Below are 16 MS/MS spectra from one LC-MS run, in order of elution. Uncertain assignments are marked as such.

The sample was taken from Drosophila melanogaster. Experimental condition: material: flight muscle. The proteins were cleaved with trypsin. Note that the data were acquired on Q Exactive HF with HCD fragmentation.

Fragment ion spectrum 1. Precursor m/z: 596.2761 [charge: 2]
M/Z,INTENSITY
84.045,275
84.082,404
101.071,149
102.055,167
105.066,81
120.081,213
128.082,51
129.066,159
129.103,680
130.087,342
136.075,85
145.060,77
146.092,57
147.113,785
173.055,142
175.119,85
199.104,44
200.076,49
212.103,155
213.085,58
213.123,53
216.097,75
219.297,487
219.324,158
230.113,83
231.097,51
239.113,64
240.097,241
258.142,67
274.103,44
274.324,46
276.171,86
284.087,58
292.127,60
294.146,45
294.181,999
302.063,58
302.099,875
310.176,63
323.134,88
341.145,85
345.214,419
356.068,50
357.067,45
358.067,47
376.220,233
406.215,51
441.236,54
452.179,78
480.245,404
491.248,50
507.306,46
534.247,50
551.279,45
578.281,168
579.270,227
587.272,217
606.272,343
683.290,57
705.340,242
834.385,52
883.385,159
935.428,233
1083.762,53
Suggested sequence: QQTEVDDTQK
Match probability: 99%
Fragment annotation:
* 84.045 = imm. E-H2O
* 84.082 = imm. K-NH3
* 101.071 = a1
* 102.055 = imm. E
* 129.103 = y1-H2O
* 130.087 = y1-NH3
* 147.113 = y1
* 239.113 = b2-H2O
* 240.097 = b2-NH3
* 258.142 = y2-NH3
* 341.145 = b3-NH3
* 376.220 = y3
* 491.248 = y4
* 587.272 = p-H2O++
* 606.272 = y5
* 705.340 = y6
* 834.385 = y7
* 935.428 = y8

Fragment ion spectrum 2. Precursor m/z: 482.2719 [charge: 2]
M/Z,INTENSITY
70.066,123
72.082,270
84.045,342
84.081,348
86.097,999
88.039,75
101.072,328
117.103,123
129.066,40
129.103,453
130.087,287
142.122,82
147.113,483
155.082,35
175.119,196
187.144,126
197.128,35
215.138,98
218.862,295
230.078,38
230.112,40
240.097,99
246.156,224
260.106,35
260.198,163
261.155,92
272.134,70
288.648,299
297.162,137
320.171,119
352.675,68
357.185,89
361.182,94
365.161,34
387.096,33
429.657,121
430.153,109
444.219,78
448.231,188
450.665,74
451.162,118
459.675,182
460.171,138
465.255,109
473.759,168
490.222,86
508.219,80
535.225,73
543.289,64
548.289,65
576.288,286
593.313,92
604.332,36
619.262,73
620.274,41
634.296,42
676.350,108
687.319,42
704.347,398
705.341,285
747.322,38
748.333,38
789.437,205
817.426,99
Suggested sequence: RYQQQLK
Match probability: 95%
Fragment annotation:
* 84.045 = imm. Q-NH3
* 84.081 = imm. K-NH3
* 86.097 = imm. L/I
* 101.072 = imm. Q
* 129.103 = y1-H2O
* 130.087 = y1-NH3
* 147.113 = y1
* 260.198 = y2
* 288.648 = b4++
* 320.171 = b2
* 352.675 = b5++
* 448.231 = b3
* 473.759 = p-NH3++
* 576.288 = b4
* 676.350 = a5
* 687.319 = b5-NH3
* 704.347 = b5
* 789.437 = a6
* 817.426 = b6

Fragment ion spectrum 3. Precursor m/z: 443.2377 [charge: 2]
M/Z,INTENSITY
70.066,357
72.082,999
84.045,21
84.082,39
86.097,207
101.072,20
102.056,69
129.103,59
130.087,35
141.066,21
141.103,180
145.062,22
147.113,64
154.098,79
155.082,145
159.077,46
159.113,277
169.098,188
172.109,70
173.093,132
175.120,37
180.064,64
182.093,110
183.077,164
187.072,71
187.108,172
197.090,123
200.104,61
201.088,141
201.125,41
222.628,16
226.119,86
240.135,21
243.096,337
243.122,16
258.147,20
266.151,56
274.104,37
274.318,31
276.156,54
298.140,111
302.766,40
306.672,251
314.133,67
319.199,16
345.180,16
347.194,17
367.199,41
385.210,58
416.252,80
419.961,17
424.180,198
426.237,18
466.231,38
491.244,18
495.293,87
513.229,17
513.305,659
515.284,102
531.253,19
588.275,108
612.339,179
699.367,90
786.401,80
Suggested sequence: VSGEPPATK
Match probability: 99%
Fragment annotation:
* 70.066 = imm. P
* 72.082 = imm. V
* 84.045 = imm. E-H2O
* 84.082 = imm. K-NH3
* 102.056 = imm. E
* 129.103 = y1-H2O
* 130.087 = y1-NH3
* 145.062 = SG internal
* 147.113 = y1
* 155.082 = AT-H2O internal
* 159.077 = GE-CO internal
* 159.113 = a2
* 169.098 = b2-H2O
* 173.093 = AT internal
* 187.072 = GE internal
* 187.108 = b2
* 226.119 = b3-H2O
* 266.151 = PPA internal
* 274.104 = SGE internal
* 319.199 = y3
* 367.199 = PPAT internal
* 416.252 = y4
* 495.293 = y5-H2O
* 513.305 = y5
* 699.367 = y7
* 786.401 = y8

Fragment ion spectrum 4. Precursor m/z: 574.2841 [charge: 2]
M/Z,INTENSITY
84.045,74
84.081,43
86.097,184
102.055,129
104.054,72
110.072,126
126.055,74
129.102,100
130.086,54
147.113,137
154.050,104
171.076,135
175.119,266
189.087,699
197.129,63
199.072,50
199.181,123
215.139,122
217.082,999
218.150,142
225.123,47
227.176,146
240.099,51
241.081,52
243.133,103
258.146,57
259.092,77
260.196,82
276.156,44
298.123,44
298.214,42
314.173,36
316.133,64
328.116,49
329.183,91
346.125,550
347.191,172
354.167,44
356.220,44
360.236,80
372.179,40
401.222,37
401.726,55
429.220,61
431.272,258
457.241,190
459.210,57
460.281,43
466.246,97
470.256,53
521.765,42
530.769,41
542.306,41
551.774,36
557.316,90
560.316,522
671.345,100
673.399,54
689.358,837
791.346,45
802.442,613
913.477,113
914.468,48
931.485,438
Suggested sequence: TDEIEEKQR
Match probability: 75%
Fragment annotation:
* 84.045 = imm. E-H2O
* 84.081 = imm. K-NH3
* 86.097 = imm. L/I
* 102.055 = imm. E
* 175.119 = y1
* 189.087 = a2
* 199.072 = b2-H2O
* 215.139 = EI-CO internal
* 217.082 = b2
* 225.123 = EI-H2O internal
* 241.081 = EE-H2O internal
* 243.133 = EI internal
* 258.146 = EK internal
* 259.092 = EE internal
* 328.116 = b3-H2O
* 346.125 = b3
* 354.167 = EIE-H2O internal
* 372.179 = EIE internal
* 401.726 = y6++
* 431.272 = y3
* 457.241 = y7-H2O++
* 459.210 = b4
* 466.246 = y7++
* 542.306 = y4-H2O
* 560.316 = y4
* 671.345 = y5-H2O
* 689.358 = y5
* 802.442 = y6
* 913.477 = y7-H2O
* 931.485 = y7

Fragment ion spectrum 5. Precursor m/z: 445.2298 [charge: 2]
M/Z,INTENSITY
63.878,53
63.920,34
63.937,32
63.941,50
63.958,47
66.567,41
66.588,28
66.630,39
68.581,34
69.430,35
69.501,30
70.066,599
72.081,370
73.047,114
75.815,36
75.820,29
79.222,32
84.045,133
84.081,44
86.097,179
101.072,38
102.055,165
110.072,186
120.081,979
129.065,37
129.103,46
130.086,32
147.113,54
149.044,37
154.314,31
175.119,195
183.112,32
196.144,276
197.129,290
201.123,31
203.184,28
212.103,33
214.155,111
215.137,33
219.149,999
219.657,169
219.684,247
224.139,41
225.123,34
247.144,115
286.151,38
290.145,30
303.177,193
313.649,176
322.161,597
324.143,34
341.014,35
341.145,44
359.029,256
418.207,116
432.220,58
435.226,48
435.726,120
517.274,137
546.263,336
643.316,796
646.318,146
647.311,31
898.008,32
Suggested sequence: FVPNEQR
Match probability: 98%
Fragment annotation:
* 70.066 = imm. P
* 72.081 = imm. V
* 84.045 = imm. E-H2O
* 101.072 = imm. Q
* 102.055 = imm. E
* 120.081 = imm. F
* 175.119 = y1
* 197.129 = VP internal
* 212.103 = PN internal
* 219.149 = a2
* 247.144 = b2
* 286.151 = y2-NH3
* 303.177 = y2
* 313.649 = y5-NH3++
* 322.161 = y5++
* 341.145 = PNE internal
* 432.220 = y3
* 546.263 = y4
* 643.316 = y5

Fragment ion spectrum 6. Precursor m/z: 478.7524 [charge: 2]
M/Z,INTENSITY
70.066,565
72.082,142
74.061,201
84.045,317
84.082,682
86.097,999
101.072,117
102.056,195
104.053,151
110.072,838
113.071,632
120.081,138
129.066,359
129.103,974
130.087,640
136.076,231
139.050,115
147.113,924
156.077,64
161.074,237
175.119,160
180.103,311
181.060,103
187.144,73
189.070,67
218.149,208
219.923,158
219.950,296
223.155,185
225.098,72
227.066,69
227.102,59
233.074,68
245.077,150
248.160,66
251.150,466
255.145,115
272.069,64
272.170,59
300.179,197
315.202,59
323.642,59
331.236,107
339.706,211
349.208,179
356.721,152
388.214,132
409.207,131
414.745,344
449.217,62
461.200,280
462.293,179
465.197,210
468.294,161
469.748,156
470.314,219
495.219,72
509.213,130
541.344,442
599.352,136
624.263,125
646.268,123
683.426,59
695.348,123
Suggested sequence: EDIHITTK
Match probability: 90%
Fragment annotation:
* 74.061 = imm. T
* 84.045 = imm. E-H2O
* 84.082 = imm. K-NH3
* 86.097 = imm. L/I
* 102.056 = a1
* 110.072 = imm. H
* 129.103 = y1-H2O
* 130.087 = y1-NH3
* 147.113 = y1
* 227.066 = b2-H2O
* 245.077 = b2
* 248.160 = y2
* 300.179 = y5++
* 349.208 = y3
* 356.721 = y6++
* 462.293 = y4
* 469.748 = p-H2O++
* 495.219 = b4
* 599.352 = y5

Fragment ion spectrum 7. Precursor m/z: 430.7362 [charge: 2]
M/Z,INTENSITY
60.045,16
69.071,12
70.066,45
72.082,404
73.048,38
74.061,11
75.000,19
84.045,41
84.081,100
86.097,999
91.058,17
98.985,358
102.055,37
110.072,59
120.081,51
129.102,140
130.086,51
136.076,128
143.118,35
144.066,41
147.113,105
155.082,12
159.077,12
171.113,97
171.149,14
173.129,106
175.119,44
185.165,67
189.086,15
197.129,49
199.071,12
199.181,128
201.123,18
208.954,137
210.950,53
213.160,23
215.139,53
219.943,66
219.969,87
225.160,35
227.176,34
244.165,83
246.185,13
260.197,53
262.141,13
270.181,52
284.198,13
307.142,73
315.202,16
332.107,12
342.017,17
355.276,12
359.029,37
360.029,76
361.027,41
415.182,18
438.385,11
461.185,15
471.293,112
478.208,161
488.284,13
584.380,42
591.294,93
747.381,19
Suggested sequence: LGVLGNC(cam)K
Match probability: 99%
Fragment annotation:
* 72.082 = imm. V
* 84.081 = imm. K-NH3
* 86.097 = imm. L/I
* 129.102 = y1-H2O
* 130.086 = y1-NH3
* 143.118 = a2
* 147.113 = y1
* 171.113 = b2
* 185.165 = VL-CO internal
* 213.160 = VL internal
* 270.181 = b3
* 307.142 = y2
* 461.185 = y4-NH3
* 478.208 = y4
* 591.294 = y5
* 747.381 = y7

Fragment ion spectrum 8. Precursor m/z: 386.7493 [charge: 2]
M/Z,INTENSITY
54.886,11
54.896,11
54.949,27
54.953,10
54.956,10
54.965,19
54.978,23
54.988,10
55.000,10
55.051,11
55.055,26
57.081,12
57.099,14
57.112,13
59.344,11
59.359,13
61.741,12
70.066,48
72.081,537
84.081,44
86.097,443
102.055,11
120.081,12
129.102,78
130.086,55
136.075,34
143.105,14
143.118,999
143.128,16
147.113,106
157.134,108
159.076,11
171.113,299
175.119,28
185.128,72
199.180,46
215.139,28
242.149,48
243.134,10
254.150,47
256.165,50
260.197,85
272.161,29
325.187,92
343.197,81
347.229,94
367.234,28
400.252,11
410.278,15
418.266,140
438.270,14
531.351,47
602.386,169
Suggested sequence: AVAIASLK
Match probability: 99%
Fragment annotation:
* 72.081 = imm. V
* 84.081 = imm. K-NH3
* 86.097 = imm. L/I
* 129.102 = y1-H2O
* 130.086 = y1-NH3
* 143.118 = a2
* 147.113 = y1
* 157.134 = AI-CO internal
* 159.076 = AS internal
* 171.113 = b2
* 185.128 = AI internal
* 242.149 = b3
* 254.150 = IAS-H2O internal
* 256.165 = AIA internal
* 260.197 = y2
* 272.161 = IAS internal
* 343.197 = AIAS internal
* 347.229 = y3
* 400.252 = y4-H2O
* 418.266 = y4
* 531.351 = y5
* 602.386 = y6

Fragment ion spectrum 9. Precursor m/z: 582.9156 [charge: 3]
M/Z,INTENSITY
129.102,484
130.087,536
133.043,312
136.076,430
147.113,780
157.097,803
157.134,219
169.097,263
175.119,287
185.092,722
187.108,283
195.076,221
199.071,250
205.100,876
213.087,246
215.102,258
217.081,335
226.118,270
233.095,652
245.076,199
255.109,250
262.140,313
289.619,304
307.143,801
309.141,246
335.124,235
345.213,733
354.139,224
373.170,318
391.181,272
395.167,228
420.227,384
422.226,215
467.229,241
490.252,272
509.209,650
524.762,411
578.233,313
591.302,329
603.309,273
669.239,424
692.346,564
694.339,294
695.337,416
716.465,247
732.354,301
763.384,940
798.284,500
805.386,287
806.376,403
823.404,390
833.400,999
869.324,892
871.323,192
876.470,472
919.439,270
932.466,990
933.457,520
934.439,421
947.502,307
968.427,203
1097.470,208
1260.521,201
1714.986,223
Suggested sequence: VDGNTYEC(cam)HYYPTK
Match probability: 90%
Fragment annotation:
* 129.102 = y1-H2O
* 130.087 = y1-NH3
* 133.043 = imm. C(cam)
* 136.076 = imm. Y
* 147.113 = y1
* 187.108 = a2
* 215.102 = b2
* 345.213 = y3
* 968.427 = y7
* 1097.470 = y8
* 1260.521 = y9
Another precursor seems to contribute: HGEANC(cam)EAIATTVEDK (3+), giving y2 262.140, y3 391.181, b4 395.167, y4 490.252, b5 509.209, b6 669.239, y6 692.346, y7 763.384, b7 798.284, b8 869.324, y8 876.470, y9 947.502

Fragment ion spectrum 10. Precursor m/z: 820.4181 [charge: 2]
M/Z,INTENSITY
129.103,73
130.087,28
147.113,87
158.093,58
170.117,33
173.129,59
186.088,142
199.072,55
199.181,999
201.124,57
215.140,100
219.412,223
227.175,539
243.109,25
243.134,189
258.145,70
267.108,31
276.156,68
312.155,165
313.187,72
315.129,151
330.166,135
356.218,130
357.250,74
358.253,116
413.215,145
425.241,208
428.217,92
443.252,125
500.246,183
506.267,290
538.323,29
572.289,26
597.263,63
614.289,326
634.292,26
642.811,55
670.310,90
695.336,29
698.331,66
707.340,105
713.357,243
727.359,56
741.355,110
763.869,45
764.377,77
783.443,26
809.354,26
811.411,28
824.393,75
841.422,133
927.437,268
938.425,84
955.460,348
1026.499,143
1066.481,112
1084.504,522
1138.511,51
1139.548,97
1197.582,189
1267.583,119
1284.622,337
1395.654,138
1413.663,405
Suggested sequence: IIESLENQVNSHEK
Match probability: 99%
Fragment annotation:
* 129.103 = y1-H2O
* 130.087 = y1-NH3
* 147.113 = y1
* 173.129 = SL-CO internal
* 199.181 = a2
* 201.124 = SL internal
* 215.140 = IE-CO internal
* 227.175 = b2
* 243.109 = NQ internal
* 243.134 = IE internal
* 258.145 = y2-H2O
* 267.108 = HE internal
* 276.156 = y2
* 312.155 = IES-H2O internal
* 330.166 = IES internal
* 356.218 = b3
* 413.215 = y3
* 425.241 = b4-H2O
* 443.252 = b4
* 500.246 = y4
* 538.323 = b5-H2O
* 597.263 = y5-NH3
* 614.289 = y5
* 634.292 = y11-NH3++
* 642.811 = y11++
* 698.331 = y12-H2O++
* 707.340 = y12++
* 713.357 = y6
* 763.869 = y13++
* 764.377 = y13++ isotope
* 811.411 = p-H2O++
* 824.393 = y7-NH3
* 841.422 = y7
* 938.425 = y8-NH3
* 955.460 = y8
* 1066.481 = y9-H2O
* 1084.504 = y9
* 1197.582 = y10
* 1267.583 = y11-NH3
* 1284.622 = y11
* 1395.654 = y12-H2O
* 1413.663 = y12

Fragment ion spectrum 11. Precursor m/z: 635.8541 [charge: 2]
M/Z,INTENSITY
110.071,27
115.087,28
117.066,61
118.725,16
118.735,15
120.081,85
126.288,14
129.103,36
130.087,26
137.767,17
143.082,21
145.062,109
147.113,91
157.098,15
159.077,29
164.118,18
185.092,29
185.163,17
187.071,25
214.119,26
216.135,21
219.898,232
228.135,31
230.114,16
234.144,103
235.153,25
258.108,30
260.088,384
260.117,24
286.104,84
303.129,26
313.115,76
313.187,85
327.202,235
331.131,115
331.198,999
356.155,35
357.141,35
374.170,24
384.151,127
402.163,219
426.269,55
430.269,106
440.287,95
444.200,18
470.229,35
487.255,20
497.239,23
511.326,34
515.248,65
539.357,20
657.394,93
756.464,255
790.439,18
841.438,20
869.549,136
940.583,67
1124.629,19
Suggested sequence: SGDAAIVNLVPSK
Match probability: 90%
Fragment annotation:
* 115.087 = AA-CO internal
* 117.066 = a2
* 129.103 = y1-H2O
* 130.087 = y1-NH3
* 143.082 = AA internal
* 145.062 = b2
* 147.113 = y1
* 157.098 = PS-CO internal
* 159.077 = DA-CO internal
* 185.092 = PS internal
* 187.071 = DA internal
* 214.119 = VN internal
* 216.135 = y2-H2O
* 228.135 = NL internal
* 234.144 = y2
* 258.108 = DAA internal
* 260.088 = b3
* 313.115 = b4-H2O
* 313.187 = y3-H2O
* 327.202 = IVN internal
* 331.198 = y3
* 374.170 = a5
* 384.151 = b5-H2O
* 402.163 = b5
* 426.269 = y8-H2O++
* 430.269 = y4
* 440.287 = IVNL internal
* 487.255 = a6
* 497.239 = b6-H2O
* 515.248 = b6
* 657.394 = y6
* 756.464 = y7
* 841.438 = b9
* 869.549 = y8
* 940.583 = y9

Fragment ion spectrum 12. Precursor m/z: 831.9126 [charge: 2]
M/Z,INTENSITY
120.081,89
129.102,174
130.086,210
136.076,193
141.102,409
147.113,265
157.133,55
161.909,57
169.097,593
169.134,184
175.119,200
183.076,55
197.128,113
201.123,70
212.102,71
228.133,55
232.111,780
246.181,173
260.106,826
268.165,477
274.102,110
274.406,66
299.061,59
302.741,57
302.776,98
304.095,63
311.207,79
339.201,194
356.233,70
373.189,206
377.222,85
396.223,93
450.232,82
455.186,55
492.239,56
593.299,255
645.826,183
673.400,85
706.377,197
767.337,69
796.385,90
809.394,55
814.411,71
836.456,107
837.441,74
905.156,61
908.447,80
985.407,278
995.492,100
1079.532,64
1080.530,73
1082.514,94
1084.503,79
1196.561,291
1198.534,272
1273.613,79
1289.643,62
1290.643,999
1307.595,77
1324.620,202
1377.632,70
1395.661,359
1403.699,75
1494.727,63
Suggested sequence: APVAQNSSAMLTDMVK
Match probability: 99%
Fragment annotation:
* 129.102 = y1-H2O
* 130.086 = y1-NH3
* 141.102 = a2
* 147.113 = y1
* 169.097 = b2
* 169.134 = PV-CO internal
* 197.128 = PV internal
* 246.181 = y2
* 268.165 = b3
* 311.207 = a4
* 339.201 = b4
* 377.222 = y3
* 396.223 = PVAQ internal
* 450.232 = b5-NH3
* 593.299 = y5
* 706.377 = y6
* 796.385 = y15++
* 908.447 = y8
* 995.492 = y9
* 1082.514 = y10
* 1196.561 = y11
* 1307.595 = y12-NH3
* 1324.620 = y12
* 1377.632 = y13-H2O
* 1395.661 = y13
* 1494.727 = y14

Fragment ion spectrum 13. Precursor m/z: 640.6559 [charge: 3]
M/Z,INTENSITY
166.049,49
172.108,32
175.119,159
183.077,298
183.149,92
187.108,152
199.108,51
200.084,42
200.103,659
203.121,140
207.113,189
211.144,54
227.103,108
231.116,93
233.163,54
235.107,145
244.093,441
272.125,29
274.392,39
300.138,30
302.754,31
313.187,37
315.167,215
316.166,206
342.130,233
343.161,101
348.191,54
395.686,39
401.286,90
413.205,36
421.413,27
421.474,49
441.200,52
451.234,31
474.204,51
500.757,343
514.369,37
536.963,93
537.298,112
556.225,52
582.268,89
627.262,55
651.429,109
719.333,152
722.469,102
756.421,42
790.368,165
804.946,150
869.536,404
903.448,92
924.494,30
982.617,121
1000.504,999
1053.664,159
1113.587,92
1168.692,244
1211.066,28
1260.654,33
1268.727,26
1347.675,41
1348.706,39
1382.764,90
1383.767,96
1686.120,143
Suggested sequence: AGDVMVSFLPLAHMFER
Match probability: 99%
Fragment annotation:
* 175.119 = y1
* 244.093 = b3
* 272.125 = GDV internal
* 315.167 = a4
* 343.161 = b4
* 348.191 = SFL internal
* 395.686 = y6++
* 451.234 = y3
* 474.204 = b5
* 500.757 = y8++
* 582.268 = y4
* 719.333 = y5
* 790.368 = y6
* 903.448 = y7
* 1000.504 = y8
* 1113.587 = y9
* 1260.654 = y10
* 1347.675 = y11
Another precursor seems to contribute: AQLPEDVDAIFAHIILR (3+), giving b2 200.103, b3 313.187, y3 401.286, y4 514.369, y5 651.429, y6 722.469, y7 869.536, y8 982.617, y9 1053.664, y10 1168.692

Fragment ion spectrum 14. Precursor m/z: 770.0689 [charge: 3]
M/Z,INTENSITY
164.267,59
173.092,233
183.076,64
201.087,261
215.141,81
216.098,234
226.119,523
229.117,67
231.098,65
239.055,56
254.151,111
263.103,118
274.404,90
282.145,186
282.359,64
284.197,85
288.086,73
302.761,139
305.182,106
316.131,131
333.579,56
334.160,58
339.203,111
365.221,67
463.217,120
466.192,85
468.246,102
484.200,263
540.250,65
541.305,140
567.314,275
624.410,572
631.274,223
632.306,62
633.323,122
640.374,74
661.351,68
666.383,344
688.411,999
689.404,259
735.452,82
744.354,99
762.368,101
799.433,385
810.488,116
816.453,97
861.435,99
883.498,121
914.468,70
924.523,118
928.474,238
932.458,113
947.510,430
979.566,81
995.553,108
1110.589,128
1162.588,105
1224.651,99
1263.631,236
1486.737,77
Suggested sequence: EAVSDFLVALTSQMQPAM(ox)LLK
Match probability: 90%
Fragment annotation:
* 173.092 = a2
* 183.076 = b2-H2O
* 201.087 = b2
* 216.098 = SQ internal
* 226.119 = QP internal
* 263.103 = DF internal
* 282.145 = b3-H2O
* 284.197 = LVA internal
* 316.131 = PAM(ox) internal
* 463.217 = SDFL internal
* 484.200 = b5-H2O
* 624.410 = y6-CH4SO
* 631.274 = b6-H2O
* 688.411 = y6
* 744.354 = b7-H2O
* 762.368 = b7
* 799.433 = y7-NH3
* 816.453 = y7
* 861.435 = b8
* 914.468 = b9-H2O
* 932.458 = b9
* 947.510 = y8
* 1162.588 = y10
* 1263.631 = y11

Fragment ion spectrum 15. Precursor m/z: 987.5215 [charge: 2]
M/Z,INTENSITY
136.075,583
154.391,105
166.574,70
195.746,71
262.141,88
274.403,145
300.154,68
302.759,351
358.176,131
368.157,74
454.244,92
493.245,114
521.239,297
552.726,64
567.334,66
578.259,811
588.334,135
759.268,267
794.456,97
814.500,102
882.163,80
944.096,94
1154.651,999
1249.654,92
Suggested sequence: (pyro)-QVFYGLEPGWLINIVDK
Match probability: 90%
Fragment annotation:
* 136.075 = imm. Y
* 262.141 = y2
* 300.154 = GLE internal
* 358.176 = b3
* 368.157 = FYG internal
* 454.244 = PGWL internal
* 493.245 = a4
* 521.239 = b4
* 578.259 = b5
* 588.334 = y5
* 814.500 = y7
* 1154.651 = y10

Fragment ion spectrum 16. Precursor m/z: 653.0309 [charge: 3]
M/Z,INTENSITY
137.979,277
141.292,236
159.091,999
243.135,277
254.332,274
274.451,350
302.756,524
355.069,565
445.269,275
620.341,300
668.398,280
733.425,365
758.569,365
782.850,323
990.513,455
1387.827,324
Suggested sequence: IAQIELIWEQLTQMLK
Match probability: 90%
Fragment annotation:
* 159.091 = imm. W
* 620.341 = y5
* 668.398 = b6
* 733.425 = y6
* 990.513 = y8